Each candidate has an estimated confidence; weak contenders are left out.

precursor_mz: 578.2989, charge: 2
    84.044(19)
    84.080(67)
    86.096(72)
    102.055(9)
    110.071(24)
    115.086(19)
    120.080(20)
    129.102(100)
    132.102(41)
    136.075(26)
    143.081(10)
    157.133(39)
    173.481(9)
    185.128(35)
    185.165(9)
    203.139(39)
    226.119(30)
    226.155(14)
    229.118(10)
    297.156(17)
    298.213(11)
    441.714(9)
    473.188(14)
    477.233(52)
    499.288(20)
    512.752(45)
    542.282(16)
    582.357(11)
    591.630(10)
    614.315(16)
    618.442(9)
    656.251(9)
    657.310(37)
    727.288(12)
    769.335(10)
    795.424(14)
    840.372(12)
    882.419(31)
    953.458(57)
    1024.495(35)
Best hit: ALIDEDPQAAL (confidence 99%)
Elemental formula: C50H82N12O19 | Monoisotopic mass: 1154.5819 Da | Mass error: +1.1 ppm | Matched intensity: 57% | Backbone bonds with an ion: 7 of 10 | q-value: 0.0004 | Protein match: Protein SGT1 homolog (SUGT1, Q9Y2Z0)
Fragment assignments: {"132.102": "y1", "203.139": "y2", "499.288": "y5", "614.315": "y6", "185.128": "b2", "298.213": "b3", "542.282": "b5", "657.310": "b6", "882.419": "b8", "953.458": "b9", "1024.495": "b10", "840.372": "y8-H2O", "157.133": "a2", "115.086": "internal AA-CO", "143.081": "internal AA", "226.119": "internal PQ", "229.118": "internal ID", "297.156": "internal PQA", "473.188": "internal IDED", "84.044": "immonium E-H2O", "86.096": "immonium L/I", "102.055": "immonium E"}

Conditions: The sample derives from Homo sapiens. The workflow contained no protease digestion step. Run on Orbitrap Fusion, fragmented with HCD.